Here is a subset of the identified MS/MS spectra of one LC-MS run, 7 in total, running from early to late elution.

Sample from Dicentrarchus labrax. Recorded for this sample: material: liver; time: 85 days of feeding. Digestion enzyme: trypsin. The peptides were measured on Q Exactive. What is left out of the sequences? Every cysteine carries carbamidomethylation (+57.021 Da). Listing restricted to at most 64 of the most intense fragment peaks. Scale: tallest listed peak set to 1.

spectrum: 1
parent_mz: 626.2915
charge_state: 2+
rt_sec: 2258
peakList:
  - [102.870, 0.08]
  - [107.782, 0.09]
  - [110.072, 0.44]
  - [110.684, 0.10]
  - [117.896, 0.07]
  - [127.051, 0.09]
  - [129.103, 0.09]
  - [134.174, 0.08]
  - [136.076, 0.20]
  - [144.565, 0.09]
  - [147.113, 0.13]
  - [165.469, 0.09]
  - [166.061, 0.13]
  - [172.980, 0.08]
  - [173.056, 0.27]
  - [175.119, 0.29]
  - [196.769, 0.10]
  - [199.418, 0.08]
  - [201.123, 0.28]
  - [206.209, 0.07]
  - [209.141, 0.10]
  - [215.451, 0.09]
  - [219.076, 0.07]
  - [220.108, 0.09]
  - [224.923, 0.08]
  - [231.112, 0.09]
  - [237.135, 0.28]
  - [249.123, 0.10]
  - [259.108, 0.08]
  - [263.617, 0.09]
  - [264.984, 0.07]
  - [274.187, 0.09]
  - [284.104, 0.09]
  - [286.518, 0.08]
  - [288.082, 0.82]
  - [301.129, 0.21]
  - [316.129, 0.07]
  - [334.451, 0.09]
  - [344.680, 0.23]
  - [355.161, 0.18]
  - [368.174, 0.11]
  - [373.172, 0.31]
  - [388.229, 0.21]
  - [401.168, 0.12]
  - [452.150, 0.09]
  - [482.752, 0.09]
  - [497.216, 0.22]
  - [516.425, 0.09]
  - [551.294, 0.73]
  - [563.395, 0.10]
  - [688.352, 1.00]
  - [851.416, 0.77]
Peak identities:
m/z 175.119: y1 +R
m/z 274.187: y2 +V
m/z 388.229: y3 +N
m/z 551.294: y4 +Y
m/z 688.352: y5 +H
m/z 344.680: y5^2+
m/z 851.416: y6 +Y
m/z 482.752: y7^2+ +I
m/z 173.056: b2 +GD
m/z 288.082: b3 +D
m/z 401.168: b4 +I
m/z 373.172: a4
m/z 301.129: internal YH
m/z 110.072: immonium H
m/z 136.076: immonium Y
Putative IDs:
#1 GDDIYHYNVR (0.99)

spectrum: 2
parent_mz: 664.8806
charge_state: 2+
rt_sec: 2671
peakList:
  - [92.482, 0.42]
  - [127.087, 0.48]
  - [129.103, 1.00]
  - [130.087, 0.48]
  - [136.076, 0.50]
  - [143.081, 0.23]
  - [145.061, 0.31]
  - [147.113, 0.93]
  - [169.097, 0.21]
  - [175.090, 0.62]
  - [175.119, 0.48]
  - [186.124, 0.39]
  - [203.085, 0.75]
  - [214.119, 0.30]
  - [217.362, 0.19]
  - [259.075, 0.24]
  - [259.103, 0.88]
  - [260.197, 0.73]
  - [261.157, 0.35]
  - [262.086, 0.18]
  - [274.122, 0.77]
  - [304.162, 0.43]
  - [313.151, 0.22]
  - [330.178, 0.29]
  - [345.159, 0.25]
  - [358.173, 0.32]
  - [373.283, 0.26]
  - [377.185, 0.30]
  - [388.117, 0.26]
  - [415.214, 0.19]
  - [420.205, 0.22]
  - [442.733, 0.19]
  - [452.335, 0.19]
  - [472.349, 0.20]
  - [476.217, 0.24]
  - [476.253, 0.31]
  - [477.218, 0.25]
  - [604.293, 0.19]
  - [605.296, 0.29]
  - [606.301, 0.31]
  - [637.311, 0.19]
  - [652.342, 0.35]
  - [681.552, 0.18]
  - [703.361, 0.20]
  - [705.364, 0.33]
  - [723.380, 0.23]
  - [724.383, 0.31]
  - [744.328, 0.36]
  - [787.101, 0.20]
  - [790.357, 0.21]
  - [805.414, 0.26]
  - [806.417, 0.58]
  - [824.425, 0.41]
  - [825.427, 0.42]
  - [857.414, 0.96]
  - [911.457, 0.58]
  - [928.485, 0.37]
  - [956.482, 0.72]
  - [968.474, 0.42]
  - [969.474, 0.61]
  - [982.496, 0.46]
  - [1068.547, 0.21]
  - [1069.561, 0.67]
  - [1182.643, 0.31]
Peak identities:
m/z 147.113: y1 +K
m/z 260.197: y2 +L
m/z 373.283: y3 +L
m/z 472.349: y4 +V
m/z 744.328: b6
m/z 857.414: b7 +I
m/z 956.482: b8 +V
m/z 1069.561: b9 +L
m/z 1182.643: b10 +L
m/z 129.103: y1-18
m/z 130.087: y1-17
m/z 420.205: b7-18^2+
m/z 928.485: a8
Putative IDs:
#1 NREQESIVLLK (0.99)

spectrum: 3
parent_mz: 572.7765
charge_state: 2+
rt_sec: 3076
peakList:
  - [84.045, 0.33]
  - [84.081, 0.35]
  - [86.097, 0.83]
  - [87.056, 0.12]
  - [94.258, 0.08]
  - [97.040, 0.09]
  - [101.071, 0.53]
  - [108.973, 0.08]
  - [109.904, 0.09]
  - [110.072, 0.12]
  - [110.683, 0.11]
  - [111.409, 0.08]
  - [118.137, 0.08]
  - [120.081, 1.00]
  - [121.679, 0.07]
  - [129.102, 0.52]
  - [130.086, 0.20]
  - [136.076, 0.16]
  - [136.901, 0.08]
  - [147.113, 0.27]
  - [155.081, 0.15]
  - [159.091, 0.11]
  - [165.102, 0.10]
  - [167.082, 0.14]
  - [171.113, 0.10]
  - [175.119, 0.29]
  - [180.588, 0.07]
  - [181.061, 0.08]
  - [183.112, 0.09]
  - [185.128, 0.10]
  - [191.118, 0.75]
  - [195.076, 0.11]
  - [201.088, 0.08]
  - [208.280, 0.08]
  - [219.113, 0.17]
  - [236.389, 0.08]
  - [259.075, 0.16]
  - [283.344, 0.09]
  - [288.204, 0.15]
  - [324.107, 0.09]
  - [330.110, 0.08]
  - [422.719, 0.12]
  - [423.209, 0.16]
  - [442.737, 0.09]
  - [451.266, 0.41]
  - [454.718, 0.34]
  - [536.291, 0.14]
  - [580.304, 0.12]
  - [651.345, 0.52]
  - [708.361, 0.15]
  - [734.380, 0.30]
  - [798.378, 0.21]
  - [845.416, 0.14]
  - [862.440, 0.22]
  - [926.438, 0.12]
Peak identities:
m/z 175.119: y1 +R
m/z 288.204: y2 +L
m/z 451.266: y3 +Y
m/z 580.304: y4 +E
m/z 651.345: y5 +A
m/z 798.378: y6 +M(+15.99)
m/z 926.438: y7 +Q
m/z 219.113: b2 +AF
m/z 734.380: y6-64
m/z 862.440: y7-64
m/z 454.718: y7-18^2+
m/z 191.118: a2
m/z 201.088: internal AE
m/z 84.045: immonium E-18
m/z 86.097: immonium L/I
m/z 101.071: immonium Q
m/z 120.081: immonium F
m/z 136.076: immonium Y
Putative IDs:
#1 AFQM(+15.99)AEYLR (0.99)

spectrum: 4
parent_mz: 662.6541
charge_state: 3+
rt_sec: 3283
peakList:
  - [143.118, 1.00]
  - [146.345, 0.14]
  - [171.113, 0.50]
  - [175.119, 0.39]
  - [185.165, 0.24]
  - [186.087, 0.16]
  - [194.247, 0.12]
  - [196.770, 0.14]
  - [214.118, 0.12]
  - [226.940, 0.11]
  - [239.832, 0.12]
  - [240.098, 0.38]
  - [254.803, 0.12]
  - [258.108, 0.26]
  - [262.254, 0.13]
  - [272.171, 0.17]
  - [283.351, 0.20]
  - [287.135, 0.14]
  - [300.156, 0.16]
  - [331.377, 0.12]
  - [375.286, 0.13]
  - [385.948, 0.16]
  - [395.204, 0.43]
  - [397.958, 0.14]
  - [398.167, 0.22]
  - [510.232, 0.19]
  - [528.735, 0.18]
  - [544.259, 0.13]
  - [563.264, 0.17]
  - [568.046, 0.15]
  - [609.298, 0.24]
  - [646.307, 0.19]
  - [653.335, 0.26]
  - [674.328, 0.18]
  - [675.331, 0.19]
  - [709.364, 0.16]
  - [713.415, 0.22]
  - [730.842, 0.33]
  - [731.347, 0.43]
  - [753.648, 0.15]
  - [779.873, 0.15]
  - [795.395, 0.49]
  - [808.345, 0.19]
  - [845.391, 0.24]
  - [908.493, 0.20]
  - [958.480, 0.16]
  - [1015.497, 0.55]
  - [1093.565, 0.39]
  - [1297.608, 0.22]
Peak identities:
m/z 175.119: y1 +R
m/z 674.328: y5
m/z 731.347: y6 +G
m/z 845.391: y7 +N
m/z 958.480: y8 +L
m/z 1015.497: y9 +G
m/z 779.873: y14^2+
m/z 171.113: b2 +AV
m/z 300.156: b3 +E
m/z 143.118: a2
m/z 395.204: internal SHGL
m/z 398.167: internal NGPE
Putative IDs:
#1 AVEQVYGSHGLNGPECLR (0.99)

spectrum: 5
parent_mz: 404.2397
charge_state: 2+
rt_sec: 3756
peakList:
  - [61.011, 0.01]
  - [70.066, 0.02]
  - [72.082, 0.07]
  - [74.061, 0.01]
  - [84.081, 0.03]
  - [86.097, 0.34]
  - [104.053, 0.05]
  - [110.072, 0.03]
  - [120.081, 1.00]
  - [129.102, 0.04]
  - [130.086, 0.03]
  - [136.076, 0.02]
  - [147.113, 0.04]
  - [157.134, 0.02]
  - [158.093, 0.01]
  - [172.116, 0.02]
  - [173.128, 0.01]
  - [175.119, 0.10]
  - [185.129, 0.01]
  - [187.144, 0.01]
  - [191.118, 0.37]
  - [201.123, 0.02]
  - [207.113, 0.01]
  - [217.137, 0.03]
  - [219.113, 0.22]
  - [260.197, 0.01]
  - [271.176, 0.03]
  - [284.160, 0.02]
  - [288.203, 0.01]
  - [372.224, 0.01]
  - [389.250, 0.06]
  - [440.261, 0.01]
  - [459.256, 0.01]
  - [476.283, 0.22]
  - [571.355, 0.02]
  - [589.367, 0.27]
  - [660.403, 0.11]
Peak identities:
m/z 175.119: y1 +R
m/z 288.203: y2 +L
m/z 389.250: y3 +T
m/z 476.283: y4 +S
m/z 589.367: y5 +L
m/z 660.403: y6 +A
m/z 219.113: b2 +FA
m/z 158.093: y1-17
m/z 271.176: y2-17
m/z 372.224: y3-17
m/z 459.256: y4-17
m/z 571.355: y5-18
m/z 191.118: a2
m/z 157.134: internal AL-28
m/z 173.128: internal LS-28
m/z 185.129: internal AL
m/z 201.123: internal LS
m/z 74.061: immonium T
m/z 86.097: immonium L/I
m/z 120.081: immonium F
Putative IDs:
#1 FALSTLR (0.99)

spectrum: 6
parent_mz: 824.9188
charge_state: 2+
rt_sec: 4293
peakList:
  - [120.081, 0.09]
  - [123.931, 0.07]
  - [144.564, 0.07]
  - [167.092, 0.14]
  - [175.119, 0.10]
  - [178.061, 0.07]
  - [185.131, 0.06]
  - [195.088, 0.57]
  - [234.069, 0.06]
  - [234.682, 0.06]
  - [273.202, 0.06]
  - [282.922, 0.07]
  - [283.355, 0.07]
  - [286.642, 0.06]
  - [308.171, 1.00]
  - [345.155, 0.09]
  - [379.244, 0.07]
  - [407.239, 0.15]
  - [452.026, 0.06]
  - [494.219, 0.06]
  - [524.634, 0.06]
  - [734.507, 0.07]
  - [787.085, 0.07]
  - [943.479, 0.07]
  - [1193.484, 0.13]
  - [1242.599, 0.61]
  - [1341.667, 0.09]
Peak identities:
m/z 175.119: y1 +R
m/z 943.479: y7
m/z 1242.599: y10 +PSD
m/z 1341.667: y11 +V
m/z 195.088: b2 +GH
m/z 308.171: b3 +L
m/z 407.239: b4 +V
m/z 167.092: a2
m/z 379.244: a4
Putative IDs:
#1 GHLVPSDEITVYYR (0.90)

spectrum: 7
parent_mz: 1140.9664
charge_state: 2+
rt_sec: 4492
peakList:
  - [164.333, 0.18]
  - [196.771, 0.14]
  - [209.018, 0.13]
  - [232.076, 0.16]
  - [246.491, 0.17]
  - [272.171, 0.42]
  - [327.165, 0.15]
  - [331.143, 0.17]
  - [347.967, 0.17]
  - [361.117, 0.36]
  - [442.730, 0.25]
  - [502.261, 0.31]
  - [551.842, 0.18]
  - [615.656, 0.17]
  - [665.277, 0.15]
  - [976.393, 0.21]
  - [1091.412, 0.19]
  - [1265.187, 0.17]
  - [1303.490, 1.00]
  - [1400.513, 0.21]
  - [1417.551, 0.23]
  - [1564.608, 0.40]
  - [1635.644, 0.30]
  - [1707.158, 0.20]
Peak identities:
m/z 272.171: y2 +PR
m/z 502.261: y4 +TE
m/z 976.393: y8
m/z 1091.412: y9 +D
m/z 1303.490: y11 +PD
m/z 1417.551: y12 +N
m/z 1564.608: y13 +F
m/z 1635.644: y14 +A
m/z 1400.513: y12-17
m/z 232.076: internal CA
m/z 331.143: internal VCA
m/z 361.117: internal CAE
Putative IDs:
#1 VSVCAEAFNPDDDDEDTEPR (0.90)